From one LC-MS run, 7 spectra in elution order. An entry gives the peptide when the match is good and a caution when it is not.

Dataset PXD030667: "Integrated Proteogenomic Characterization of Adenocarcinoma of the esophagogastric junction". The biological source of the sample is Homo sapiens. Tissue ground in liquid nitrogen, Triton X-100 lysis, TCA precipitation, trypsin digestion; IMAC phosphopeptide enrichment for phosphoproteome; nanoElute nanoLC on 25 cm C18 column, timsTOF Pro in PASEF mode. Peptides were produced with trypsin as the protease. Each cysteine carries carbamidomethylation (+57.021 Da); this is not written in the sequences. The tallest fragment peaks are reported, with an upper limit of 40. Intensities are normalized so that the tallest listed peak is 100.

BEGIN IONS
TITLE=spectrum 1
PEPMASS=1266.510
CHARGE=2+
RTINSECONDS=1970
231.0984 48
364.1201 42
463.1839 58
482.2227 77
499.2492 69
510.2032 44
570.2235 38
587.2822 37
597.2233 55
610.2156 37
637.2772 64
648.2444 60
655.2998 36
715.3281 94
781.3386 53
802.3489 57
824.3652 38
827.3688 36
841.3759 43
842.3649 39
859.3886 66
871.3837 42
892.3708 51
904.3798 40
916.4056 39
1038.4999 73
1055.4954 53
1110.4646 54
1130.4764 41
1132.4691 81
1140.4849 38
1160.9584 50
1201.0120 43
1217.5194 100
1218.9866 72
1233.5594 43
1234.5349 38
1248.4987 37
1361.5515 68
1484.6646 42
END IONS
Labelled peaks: 1130.48 y10, 1361.55 y13, 597.22 b5, 1110.46 y22-H3PO4++, 499.25 b5-H3PO4, 715.33 b7-H3PO4, 802.35 b8-H3PO4, 859.39 b9-H3PO4, 1217.52 precursor-H3PO4++, 463.18 int M[+15.9949]EVS, 637.28 int PPGHTM[+15.9949]
Best match: TLSQS[+79.9663]SESGTLSSGPPGHTM[+15.9949]EVSC
Confidence in the match: speculative
Alternative assignments: TLS[+79.9663]QSSESGTLSSGPPGHTM[+15.9949]EVSC, speculative; T[+79.9663]LSQSSESGTLSSGPPGHTM[+15.9949]EVSC, speculative; TLSQSSES[+79.9663]GTLSSGPPGHTM[+15.9949]EVSC, speculative
Precursor neutral mass: 2531.005 Da

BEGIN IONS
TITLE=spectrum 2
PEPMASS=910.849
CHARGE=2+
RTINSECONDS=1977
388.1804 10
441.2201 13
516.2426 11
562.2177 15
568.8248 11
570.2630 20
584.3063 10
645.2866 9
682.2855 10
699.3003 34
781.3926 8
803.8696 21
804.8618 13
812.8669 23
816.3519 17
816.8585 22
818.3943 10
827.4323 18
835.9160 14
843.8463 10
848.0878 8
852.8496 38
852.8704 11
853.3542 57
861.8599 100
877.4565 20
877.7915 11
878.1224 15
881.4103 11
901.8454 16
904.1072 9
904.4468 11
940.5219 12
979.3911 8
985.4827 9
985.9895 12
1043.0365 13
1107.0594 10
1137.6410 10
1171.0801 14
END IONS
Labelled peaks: 441.22 y3, 570.26 y4, 699.30 y5, 979.39 y7, 682.29 b6, 881.41 y7-H3PO4, 584.31 b6-H3PO4, 861.86 precursor-H3PO4++, 901.85 precursor-H2O++
Best match: LSNSS[+79.9663]LCS[+79.9663]IEEEHR
Confidence in the match: speculative
Alternative assignments: LS[+79.9663]NSSLCS[+79.9663]IEEEHR, speculative; LSNS[+79.9663]SLCS[+79.9663]IEEEHR, speculative
Precursor neutral mass: 1819.683 Da

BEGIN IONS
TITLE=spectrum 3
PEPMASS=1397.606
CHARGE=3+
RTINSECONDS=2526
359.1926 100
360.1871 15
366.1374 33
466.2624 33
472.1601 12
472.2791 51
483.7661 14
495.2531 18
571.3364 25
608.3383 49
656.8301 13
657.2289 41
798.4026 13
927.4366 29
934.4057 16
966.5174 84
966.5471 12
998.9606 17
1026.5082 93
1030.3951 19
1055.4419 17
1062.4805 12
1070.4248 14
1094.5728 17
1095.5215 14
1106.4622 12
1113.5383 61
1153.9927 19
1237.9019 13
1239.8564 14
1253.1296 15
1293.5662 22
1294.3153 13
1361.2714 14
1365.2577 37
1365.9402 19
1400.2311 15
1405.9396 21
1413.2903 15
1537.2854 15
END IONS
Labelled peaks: 359.19 y3, 472.28 y4, 571.34 y5, 966.52 y9, 483.77 y9++, 1094.57 y10, 466.26 b5, 798.40 b9, 927.44 b10, 1026.51 b11, 1113.54 b12, 1095.52 b12-H2O, 495.25 int PPNSV, 608.34 int PPNSVL
Best match: APTPVSASSEVSPESQEDSETPAEEDSGS[+79.9663]EQPPNSVLPDK
Confidence in the match: tentative
Alternative assignments: APTPVSASSEVSPESQEDSETPAEEDS[+79.9663]GSEQPPNSVLPDK, speculative; APTPVSASSEVSPESQEDSET[+79.9663]PAEEDSGSEQPPNSVLPDK, speculative
Precursor neutral mass: 4189.796 Da

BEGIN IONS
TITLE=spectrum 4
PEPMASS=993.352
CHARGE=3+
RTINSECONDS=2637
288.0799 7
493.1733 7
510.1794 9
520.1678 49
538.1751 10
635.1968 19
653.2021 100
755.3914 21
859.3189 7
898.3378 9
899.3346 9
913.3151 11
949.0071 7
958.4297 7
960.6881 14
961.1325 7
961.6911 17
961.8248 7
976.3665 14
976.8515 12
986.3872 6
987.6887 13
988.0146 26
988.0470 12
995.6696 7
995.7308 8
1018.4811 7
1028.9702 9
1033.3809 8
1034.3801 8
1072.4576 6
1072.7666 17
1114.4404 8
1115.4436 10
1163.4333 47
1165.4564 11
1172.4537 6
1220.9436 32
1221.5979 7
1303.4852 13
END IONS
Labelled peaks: 1033.38 y16++, 1163.43 y18++, 1220.94 y19++, 288.08 b3, 538.18 b5, 653.20 b6, 913.32 b8, 1114.44 y18-H3PO4++, 520.17 b5-H2O, 635.20 b6-H2O, 510.18 a5, 960.69 precursor-H3PO4+++
Best match: DGDSYDPYDFS[+79.9663]DTEEEM[+15.9949]PQVHT[+79.9663]PK
Confidence in the match: tentative
Alternative assignments: DGDSYDPYDFSDT[+79.9663]EEEM[+15.9949]PQVHT[+79.9663]PK, speculative
Precursor neutral mass: 2977.034 Da

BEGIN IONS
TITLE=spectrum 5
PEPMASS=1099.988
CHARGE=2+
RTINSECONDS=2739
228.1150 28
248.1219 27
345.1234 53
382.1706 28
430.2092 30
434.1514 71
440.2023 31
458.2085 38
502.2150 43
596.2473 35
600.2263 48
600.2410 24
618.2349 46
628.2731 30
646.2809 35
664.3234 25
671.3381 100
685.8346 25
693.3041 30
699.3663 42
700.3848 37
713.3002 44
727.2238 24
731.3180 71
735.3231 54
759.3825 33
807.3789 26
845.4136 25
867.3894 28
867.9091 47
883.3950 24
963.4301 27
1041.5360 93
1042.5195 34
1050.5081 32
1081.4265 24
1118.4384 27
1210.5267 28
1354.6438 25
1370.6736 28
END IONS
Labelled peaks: 671.34 y6, 845.41 y8, 1041.54 y10, 883.40 y16++, 963.43 y17++, 434.15 b3, 618.23 b5, 731.32 b6, 596.25 y11-NH3++, 1370.67 y13-H3PO4, 685.83 y13-H3PO4++, 600.23 b5-H2O, 713.30 b6-H2O, 345.12 int CPS, 458.21 int ICPS
Best match: CICPSLPYS[+79.9663]PVSSPQSSPR
Confidence in the match: good
Share of listed intensity explained: 48%
Precursor neutral mass: 2197.961 Da

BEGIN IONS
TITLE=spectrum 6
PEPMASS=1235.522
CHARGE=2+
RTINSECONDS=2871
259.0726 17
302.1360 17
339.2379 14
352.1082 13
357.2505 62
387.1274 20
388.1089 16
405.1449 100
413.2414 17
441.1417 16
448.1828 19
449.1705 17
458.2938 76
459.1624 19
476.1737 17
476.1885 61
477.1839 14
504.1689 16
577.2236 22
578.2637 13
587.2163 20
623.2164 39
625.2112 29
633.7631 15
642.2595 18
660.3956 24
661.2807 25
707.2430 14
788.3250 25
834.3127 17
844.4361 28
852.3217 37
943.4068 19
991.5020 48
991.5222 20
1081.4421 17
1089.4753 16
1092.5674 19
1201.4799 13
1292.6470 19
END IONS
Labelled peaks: 357.25 y3, 458.29 y4, 660.40 y6, 1089.48 y9, 405.14 b3, 476.17 b4, 623.22 b5, 852.32 b7, 339.24 y3-H2O, 844.44 y8-H3PO4, 991.50 y9-H3PO4, 1292.65 y12-H3PO4, 259.07 b2-NH3, 387.13 b3-H2O, 459.16 b4-NH3, 707.24 b6-NH3, 788.33 b7-CH4SO, 834.31 b7-H2O, 448.18 a4, 302.14 int VSD, 413.24 int TTPI, 449.17 int EAM[+15.9949]T
Best match: M[+15.9949]QEAM[+15.9949]TQEVSDVFS[+79.9663]DTTTPIK
Confidence in the match: good
Share of listed intensity explained: 64%
Precursor neutral mass: 2469.029 Da

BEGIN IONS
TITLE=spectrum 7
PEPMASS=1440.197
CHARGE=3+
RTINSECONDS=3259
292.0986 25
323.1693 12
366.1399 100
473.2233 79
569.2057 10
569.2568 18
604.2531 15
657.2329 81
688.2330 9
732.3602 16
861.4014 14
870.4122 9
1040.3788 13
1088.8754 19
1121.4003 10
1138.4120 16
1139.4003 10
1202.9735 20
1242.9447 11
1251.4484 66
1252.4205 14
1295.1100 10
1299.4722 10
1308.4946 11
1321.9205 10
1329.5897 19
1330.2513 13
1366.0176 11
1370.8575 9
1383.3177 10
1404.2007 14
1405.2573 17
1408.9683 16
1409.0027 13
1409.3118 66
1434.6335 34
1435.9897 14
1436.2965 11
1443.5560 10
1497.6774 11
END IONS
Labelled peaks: 473.22 y4, 604.25 y5, 732.36 y6, 861.40 y7, 1088.88 y19++, 1138.41 y20++, 1251.45 y22++, 1242.94 y22-NH3++, 1299.47 y23-NH3++, 569.26 int PEVDGA
Best match: FSEM[+15.9949]MNNM[+15.9949]GGDEDVDLPEVDGADDDSQDS[+79.9663]DDEKMPDLE
Confidence in the match: speculative
Alternative assignments: FSEMM[+15.9949]NNM[+15.9949]GGDEDVDLPEVDGADDDSQDS[+79.9663]DDEKMPDLE, speculative; FSEM[+15.9949]M[+15.9949]NNMGGDEDVDLPEVDGADDDSQDS[+79.9663]DDEKMPDLE, speculative
Precursor neutral mass: 4317.569 Da